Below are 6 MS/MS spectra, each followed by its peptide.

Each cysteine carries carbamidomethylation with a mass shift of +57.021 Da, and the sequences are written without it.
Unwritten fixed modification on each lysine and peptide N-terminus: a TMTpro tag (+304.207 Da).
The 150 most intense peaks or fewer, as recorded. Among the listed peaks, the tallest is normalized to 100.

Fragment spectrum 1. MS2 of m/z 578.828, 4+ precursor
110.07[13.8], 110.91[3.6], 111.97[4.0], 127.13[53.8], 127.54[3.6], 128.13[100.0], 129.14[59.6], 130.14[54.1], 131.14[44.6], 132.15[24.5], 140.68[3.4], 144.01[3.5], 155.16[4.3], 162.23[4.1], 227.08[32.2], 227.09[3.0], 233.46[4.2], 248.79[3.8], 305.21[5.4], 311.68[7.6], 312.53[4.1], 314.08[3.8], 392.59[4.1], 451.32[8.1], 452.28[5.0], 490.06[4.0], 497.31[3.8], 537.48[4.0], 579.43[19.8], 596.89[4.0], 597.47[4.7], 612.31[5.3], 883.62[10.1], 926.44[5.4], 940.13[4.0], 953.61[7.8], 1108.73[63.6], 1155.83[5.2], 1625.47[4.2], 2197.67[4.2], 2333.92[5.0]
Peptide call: FCTGSSIM[Oxidation]PQKK
ID confidence: 90%
Explained intensity: 72%
Precursor neutral mass: 2311.283 Da
Peak labels:
reporter: 127.13
reporter: 128.13
reporter: 129.14
reporter: 130.14
reporter: 131.14
reporter: 132.15
cleaved tag: 305.21
y1: 451.32
b1: 452.28
b2: 612.31
y2: 883.62
b6-18: 926.44
y4: 1108.73

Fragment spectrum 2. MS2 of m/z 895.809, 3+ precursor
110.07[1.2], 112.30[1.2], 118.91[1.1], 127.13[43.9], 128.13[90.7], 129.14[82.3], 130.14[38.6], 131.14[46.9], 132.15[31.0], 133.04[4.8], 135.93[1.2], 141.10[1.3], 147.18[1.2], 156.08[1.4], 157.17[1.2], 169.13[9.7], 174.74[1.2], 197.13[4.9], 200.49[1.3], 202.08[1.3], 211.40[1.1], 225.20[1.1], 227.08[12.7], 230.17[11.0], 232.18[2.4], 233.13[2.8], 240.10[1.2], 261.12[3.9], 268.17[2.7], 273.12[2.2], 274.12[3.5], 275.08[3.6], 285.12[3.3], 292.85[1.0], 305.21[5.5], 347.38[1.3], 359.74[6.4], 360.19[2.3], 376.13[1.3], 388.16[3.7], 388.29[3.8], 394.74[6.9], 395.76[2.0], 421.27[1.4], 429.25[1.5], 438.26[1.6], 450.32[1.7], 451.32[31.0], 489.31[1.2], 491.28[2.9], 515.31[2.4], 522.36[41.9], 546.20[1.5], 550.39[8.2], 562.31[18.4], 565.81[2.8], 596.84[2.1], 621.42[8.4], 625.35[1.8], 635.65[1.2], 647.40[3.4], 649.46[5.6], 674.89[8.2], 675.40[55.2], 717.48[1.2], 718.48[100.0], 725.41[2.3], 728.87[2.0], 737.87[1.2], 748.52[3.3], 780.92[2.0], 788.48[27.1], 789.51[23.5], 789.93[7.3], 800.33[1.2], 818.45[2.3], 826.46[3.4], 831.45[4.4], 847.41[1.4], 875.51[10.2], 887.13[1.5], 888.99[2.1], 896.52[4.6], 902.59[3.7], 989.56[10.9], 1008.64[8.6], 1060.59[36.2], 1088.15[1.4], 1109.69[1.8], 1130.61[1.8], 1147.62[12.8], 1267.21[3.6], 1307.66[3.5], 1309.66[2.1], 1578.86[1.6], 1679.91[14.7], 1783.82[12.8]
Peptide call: GEAIISNASCTTNCLAPVAK
ID confidence: 99%
Explained intensity: 81%
Precursor neutral mass: 2684.405 Da
Peak labels:
reporter: 127.13
reporter: 128.13
reporter: 129.14
reporter: 130.14
reporter: 131.14
reporter: 132.15
imm C(cam): 133.04
internal PV-28: 169.13
internal PV: 197.13
internal SN: 202.08
internal APV: 268.17
internal SNA: 273.12
internal CL: 274.12
internal NC: 275.08
cleaved tag: 305.21
y4^2: 359.74
internal TNC: 376.13
internal NCL: 388.16
y1: 451.32
b2: 491.28
y2: 522.36
b3: 562.31
y3: 621.42
a4: 647.40
b4: 675.40
y4: 718.48
b5: 788.48
y5: 789.51
b6: 875.51
y6: 902.59
b7: 989.56
b8: 1060.59
b9: 1147.62
b10: 1307.66
b14: 1783.82

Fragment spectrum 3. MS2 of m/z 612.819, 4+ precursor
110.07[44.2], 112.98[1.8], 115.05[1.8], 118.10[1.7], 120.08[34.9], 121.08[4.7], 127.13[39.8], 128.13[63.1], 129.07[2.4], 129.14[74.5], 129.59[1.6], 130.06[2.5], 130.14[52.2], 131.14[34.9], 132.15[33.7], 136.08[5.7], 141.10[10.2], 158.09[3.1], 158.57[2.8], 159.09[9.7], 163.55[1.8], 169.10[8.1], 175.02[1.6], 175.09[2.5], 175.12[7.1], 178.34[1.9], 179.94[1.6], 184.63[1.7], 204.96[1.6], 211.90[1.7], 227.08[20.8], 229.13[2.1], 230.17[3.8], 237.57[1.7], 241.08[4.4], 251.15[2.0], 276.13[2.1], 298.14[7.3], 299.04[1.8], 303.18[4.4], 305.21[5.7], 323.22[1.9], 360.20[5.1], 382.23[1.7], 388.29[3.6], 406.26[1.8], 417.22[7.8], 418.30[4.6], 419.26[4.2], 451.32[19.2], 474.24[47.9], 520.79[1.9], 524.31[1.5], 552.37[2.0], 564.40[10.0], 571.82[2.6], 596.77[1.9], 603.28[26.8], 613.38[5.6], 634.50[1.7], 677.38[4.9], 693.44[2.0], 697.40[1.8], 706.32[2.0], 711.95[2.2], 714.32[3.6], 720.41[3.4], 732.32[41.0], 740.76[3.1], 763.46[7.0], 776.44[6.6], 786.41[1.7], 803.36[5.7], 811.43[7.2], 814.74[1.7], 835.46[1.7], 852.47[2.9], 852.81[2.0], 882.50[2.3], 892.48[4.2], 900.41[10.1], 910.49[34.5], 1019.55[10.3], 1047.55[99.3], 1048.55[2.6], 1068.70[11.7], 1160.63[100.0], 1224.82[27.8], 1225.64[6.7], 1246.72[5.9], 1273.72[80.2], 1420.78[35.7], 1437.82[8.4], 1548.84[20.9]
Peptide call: NFSGTVHLIFQPAEEGGGGAR
ID confidence: 99%
Explained intensity: 81%
Precursor neutral mass: 2447.247 Da
Peak labels:
imm H: 110.07
internal GG: 115.05
imm F: 120.08
imm F isotope: 121.08
reporter: 127.13
reporter: 128.13
internal GA: 129.07
reporter: 129.14
reporter: 130.14
reporter: 131.14
reporter: 132.15
internal PA-28: 141.10
y1-17: 158.09
internal PA: 169.10
y1: 175.12
y2-17: 229.13
internal HL: 251.15
internal FQ: 276.13
internal PAE: 298.14
y3: 303.18
cleaved tag: 305.21
y4: 360.20
y5: 417.22
b1: 419.26
y6: 474.24
b8-18^2: 571.82
y7: 603.28
y8-18: 714.32
y8: 732.32
y9: 803.36
b5: 811.43
a6: 882.50
b6-18: 892.48
y10: 900.41
b6: 910.49
a7: 1019.55
b7: 1047.55
b7 isotope: 1048.55
b8: 1160.63
b9: 1273.72
b10: 1420.78
b11: 1548.84

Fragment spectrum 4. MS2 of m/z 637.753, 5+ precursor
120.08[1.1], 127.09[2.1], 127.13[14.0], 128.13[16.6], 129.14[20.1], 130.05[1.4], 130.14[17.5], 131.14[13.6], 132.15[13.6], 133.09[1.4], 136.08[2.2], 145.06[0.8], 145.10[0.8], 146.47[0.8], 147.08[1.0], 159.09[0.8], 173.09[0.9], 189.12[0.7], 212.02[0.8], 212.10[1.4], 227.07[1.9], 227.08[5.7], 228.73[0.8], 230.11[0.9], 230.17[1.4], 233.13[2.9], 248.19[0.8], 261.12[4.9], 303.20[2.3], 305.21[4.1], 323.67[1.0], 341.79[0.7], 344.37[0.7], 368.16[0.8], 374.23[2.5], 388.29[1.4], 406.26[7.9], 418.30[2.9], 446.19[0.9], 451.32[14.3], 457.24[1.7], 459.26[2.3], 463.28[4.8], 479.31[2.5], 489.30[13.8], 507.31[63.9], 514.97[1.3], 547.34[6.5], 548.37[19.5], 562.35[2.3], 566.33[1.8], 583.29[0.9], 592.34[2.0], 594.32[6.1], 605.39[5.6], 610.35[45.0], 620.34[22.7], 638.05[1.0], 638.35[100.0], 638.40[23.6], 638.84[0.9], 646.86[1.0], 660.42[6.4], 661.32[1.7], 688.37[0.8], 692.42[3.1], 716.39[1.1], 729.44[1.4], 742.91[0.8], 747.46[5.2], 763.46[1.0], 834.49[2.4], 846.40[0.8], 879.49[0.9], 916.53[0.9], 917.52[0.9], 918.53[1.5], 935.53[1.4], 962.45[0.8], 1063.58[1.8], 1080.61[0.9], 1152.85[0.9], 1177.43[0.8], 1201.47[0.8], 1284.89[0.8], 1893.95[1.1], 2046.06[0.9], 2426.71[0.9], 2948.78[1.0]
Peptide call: IELSSTQQTEINLPYITADASGPK
ID confidence: 99%
Explained intensity: 33%
Precursor neutral mass: 3183.729 Da
Peak labels:
reporter: 127.13
reporter: 128.13
reporter: 129.14
reporter: 130.14
reporter: 131.14
reporter: 132.15
imm Y: 136.08
y3^2: 303.20
cleaved tag: 305.21
b1: 418.30
y1: 451.32
b2: 547.34
y2: 548.37
y3: 605.39
b3: 660.42
internal PYITAD: 661.32
y4: 692.42
b4-18: 729.44
b4: 747.46
y5: 763.46
b5: 834.49
b6-18: 917.52
b6: 935.53
b7: 1063.58

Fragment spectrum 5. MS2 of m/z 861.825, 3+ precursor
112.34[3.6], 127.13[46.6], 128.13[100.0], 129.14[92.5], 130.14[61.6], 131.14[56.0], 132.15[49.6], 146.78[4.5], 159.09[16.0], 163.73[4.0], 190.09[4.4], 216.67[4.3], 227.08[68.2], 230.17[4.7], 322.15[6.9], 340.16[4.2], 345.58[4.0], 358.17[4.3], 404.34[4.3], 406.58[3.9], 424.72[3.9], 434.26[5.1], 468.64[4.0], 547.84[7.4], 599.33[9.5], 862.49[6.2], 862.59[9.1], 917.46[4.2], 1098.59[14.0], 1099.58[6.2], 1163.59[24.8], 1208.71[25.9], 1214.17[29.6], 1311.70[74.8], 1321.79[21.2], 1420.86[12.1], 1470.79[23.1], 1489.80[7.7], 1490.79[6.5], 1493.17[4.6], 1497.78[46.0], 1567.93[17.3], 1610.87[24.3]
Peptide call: EKLDNLVFVINCNLQR
ID confidence: 90%
Explained intensity: 57%
Precursor neutral mass: 2582.453 Da
Peak labels:
reporter: 127.13
reporter: 128.13
reporter: 129.14
reporter: 130.14
reporter: 131.14
reporter: 132.15
b1: 434.26
b4^2: 547.84
y7: 917.46
y9: 1163.59
b5: 1208.71
b6: 1321.79
b7: 1420.86
y12: 1489.80
b8: 1567.93

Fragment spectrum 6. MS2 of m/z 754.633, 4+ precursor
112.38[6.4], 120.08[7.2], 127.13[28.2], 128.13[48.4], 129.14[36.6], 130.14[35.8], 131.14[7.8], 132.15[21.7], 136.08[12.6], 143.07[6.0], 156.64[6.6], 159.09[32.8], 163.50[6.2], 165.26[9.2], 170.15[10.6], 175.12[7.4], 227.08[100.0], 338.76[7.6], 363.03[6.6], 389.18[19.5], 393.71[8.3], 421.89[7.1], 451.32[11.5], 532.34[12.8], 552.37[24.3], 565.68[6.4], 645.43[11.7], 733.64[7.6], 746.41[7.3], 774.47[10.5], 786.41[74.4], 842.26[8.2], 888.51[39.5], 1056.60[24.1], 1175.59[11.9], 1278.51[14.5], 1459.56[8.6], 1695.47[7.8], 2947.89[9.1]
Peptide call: NILENPAWYTAYTPYQPEISQGR
ID confidence: 90%
Explained intensity: 60%
Precursor neutral mass: 3014.503 Da
Peak labels:
reporter: 127.13
reporter: 128.13
reporter: 129.14
reporter: 130.14
reporter: 131.14
reporter: 132.15
imm Y: 136.08
imm W: 159.09
y1: 175.12
internal PYQ: 389.18
y7^2: 393.71
b2: 532.34
b3: 645.43
b4: 774.47
y7: 786.41
b5: 888.51
b7: 1056.60

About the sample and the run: Digestion protease: trypsin. Which instrument? Orbitrap Exploris 480. Fragment peaks have been charge-reduced to 1+ wherever their charge could be determined.